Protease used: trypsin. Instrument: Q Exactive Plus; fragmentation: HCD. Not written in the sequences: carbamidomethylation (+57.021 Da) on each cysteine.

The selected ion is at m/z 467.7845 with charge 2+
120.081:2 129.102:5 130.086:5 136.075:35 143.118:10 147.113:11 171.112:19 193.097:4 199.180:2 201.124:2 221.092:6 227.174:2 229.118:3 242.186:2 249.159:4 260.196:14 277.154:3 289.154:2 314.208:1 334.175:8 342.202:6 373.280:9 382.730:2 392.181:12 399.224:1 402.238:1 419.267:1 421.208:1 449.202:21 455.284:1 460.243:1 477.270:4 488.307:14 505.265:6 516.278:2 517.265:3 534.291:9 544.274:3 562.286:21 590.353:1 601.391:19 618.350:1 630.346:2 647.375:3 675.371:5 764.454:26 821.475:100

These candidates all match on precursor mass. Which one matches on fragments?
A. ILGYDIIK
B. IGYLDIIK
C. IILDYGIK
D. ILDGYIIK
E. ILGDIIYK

B

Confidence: confident
Assigned peaks:
- 821.475: y7
- 136.075: Imm-Y
- 764.454: y6
- 562.286: b5
- 449.202: int. GYLD
- 601.391: y5
- 171.112: b2
- 260.196: y2
- 488.307: y4
- 392.181: int. YLD
- 147.113: y1
- 143.118: a2
- 534.291: a5
- 373.280: y3
- 334.175: b3
- 342.202: int. LDI
- 505.265: int. YLDI
- 221.092: int. GY
- 129.102: y1-H2O
- 675.371: b6
- 130.086: y1-NH3
- 249.159: int. YL-CO
- 193.097: int. GY-CO
- 229.118: int. LD
- 544.274: b5-H2O
- 647.375: a6
- 277.154: int. YL
- 382.730: y6++
- 242.186: y2-H2O
- 201.124: int. LD-CO
- 227.174: int. II
- 199.180: int. II-CO
- 455.284: int. LDII
- 402.238: y7-H2O++